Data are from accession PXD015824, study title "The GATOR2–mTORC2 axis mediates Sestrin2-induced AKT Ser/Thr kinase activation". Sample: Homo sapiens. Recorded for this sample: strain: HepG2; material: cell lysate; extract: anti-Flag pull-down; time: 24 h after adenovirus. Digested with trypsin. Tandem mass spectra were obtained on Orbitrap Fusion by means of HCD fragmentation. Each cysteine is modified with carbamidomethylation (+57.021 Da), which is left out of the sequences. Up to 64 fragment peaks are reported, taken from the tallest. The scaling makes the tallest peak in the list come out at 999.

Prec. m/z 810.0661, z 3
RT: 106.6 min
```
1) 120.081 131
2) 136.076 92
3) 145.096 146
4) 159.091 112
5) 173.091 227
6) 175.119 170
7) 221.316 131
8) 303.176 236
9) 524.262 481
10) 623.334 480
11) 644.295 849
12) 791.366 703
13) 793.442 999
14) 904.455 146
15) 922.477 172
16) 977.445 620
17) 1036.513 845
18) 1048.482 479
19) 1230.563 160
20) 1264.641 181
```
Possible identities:
* TATPTSTFTQQDINEGIVWYR (0.90)
Modified residues: none | Formula: C108H162N28O36 | Precursor error: +2.4 ppm | Bond coverage: 8 of 20 | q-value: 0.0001 | Protein match: Extracellular matrix organizing protein FRAS1 (FRAS1, Q86XX4) | Protein positions: 1402-1422 | Organism: Homo sapiens | Observed mass: 2427.176 Da | Residues the ladder does not order: T1-A2, T3-Q10, D12-N14, G16-I17, W19-Y20
Fragment ions:
- immonium F, 120.081
- immonium Y, 136.076
- a2, 145.096
- immonium W, 159.091
- b2, 173.091
- y1, 175.119
- y3, 524.262
- y4, 623.334
- y6, 793.442
- y7-H2O, 904.455
- y7, 922.477
- b10, 1036.513
- y10, 1264.641